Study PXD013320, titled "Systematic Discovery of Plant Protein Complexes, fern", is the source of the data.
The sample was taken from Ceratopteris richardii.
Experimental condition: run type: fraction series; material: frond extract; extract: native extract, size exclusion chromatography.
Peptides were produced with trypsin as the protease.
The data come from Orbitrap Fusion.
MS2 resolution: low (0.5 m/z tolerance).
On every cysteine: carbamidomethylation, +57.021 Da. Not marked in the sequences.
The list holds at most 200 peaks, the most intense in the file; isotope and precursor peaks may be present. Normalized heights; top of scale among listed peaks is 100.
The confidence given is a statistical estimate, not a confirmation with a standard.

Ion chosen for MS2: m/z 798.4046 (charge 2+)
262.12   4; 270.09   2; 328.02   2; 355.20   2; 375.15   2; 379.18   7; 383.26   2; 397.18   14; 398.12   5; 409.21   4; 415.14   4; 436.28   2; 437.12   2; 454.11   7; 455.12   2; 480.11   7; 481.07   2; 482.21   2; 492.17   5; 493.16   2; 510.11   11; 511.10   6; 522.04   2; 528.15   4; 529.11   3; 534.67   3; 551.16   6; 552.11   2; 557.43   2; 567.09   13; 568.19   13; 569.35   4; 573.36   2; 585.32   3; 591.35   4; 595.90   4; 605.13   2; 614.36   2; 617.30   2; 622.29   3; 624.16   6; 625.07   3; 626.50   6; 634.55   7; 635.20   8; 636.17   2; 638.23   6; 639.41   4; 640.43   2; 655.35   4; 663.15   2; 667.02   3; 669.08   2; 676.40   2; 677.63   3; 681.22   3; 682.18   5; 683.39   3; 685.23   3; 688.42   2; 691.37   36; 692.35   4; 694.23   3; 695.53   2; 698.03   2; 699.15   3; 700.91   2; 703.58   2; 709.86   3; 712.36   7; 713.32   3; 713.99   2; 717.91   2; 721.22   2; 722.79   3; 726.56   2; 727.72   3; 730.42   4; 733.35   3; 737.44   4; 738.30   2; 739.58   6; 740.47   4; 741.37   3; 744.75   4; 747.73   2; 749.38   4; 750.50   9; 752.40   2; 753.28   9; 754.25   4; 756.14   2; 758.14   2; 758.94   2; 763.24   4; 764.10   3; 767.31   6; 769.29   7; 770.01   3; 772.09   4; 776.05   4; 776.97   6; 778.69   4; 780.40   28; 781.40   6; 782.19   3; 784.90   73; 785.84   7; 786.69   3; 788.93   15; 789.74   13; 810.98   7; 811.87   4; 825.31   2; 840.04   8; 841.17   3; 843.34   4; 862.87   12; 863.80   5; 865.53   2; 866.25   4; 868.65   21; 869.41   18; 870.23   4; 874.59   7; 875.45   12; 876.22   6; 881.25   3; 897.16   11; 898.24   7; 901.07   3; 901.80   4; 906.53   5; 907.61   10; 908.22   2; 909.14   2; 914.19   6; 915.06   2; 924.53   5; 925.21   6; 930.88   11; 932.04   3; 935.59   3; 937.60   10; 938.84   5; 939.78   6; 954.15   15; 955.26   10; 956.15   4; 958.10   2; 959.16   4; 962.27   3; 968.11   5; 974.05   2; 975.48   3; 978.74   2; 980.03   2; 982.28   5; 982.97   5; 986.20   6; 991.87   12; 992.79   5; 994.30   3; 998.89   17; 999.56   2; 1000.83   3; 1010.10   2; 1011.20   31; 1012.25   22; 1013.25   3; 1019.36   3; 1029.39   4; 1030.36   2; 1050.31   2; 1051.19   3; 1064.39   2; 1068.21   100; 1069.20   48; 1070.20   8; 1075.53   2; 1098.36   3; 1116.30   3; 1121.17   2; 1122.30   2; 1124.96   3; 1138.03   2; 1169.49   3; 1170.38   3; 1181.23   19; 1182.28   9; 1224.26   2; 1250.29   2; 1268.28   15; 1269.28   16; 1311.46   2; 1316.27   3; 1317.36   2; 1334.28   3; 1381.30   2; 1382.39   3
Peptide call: TLLSIGGGGSDASAFSR (confidence 0.99)
Modifications: none | Elemental formula: C67H110N20O25 | Monoisotopic mass: 1594.7951 Da | Precursor mass error: -0.3 ppm | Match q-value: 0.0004 | Protein match: GH18 domain-containing protein (KP509_01G059200, A0A8T2VHD0) | Species: Ceratopteris richardii
Peak identities: 328.02: b3 | 480.11: y4 | 481.07: y4 13C | 510.11: b5-H2O | 528.15: b5 | 567.09: y5 or b6-H2O | 624.16: b7-H2O | 691.37: y15(2+) | 699.15: b8 | 753.28: y7 | 754.25: y7 13C | 788.93: precursor-H2O(2+) | 897.16: y9 | 898.24: y9 13C | 954.15: y10 | 955.26: y10 13C | 1011.20: y11 | 1012.25: y11 13C | 1029.39: b12 | 1030.36: b12 13C | 1051.19: y12-NH3 | 1068.21: y12 | 1069.20: y12 13C | 1098.36: b13-H2O | 1116.30: b13 | 1181.23: y13 | 1182.28: y13 13C | 1268.28: y14